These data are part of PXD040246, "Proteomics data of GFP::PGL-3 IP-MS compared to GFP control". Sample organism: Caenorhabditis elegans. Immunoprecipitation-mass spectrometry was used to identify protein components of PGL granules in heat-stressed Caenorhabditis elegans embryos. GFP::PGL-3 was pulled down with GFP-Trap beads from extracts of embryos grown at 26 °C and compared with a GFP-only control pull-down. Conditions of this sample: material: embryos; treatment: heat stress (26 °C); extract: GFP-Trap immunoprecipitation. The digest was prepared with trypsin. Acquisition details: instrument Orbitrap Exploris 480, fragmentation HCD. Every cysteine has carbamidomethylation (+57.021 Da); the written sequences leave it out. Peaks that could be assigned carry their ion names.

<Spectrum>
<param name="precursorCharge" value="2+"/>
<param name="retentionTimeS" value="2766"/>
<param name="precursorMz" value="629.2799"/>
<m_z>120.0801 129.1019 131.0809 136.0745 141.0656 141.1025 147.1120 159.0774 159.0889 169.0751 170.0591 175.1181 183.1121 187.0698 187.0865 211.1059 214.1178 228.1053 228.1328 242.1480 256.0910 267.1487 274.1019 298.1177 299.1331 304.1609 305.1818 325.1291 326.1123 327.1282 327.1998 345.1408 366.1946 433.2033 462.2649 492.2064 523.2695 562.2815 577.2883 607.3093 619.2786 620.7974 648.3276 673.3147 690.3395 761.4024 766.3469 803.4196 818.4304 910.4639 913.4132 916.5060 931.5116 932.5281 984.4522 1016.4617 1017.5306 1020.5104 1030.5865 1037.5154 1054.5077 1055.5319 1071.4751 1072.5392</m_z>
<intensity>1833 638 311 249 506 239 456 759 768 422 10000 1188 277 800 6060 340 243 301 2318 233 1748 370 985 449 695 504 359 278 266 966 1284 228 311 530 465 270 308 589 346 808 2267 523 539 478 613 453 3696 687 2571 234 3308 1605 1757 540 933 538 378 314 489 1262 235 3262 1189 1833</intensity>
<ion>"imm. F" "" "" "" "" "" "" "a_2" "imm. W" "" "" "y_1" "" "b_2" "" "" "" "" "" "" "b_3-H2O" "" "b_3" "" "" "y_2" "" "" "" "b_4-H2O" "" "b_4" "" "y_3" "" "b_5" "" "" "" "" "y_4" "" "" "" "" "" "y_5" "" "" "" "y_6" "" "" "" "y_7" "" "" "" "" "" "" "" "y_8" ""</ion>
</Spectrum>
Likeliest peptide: ADSAFFWEER
Estimated confidence: 0.99
Competing matches: none
PTMs: none; Elemental formula: C58H76N14O18; Bond coverage: 8 of 9; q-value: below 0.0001; Observed mass: 1256.545 Da; Order not shown by the fragments: A1-D2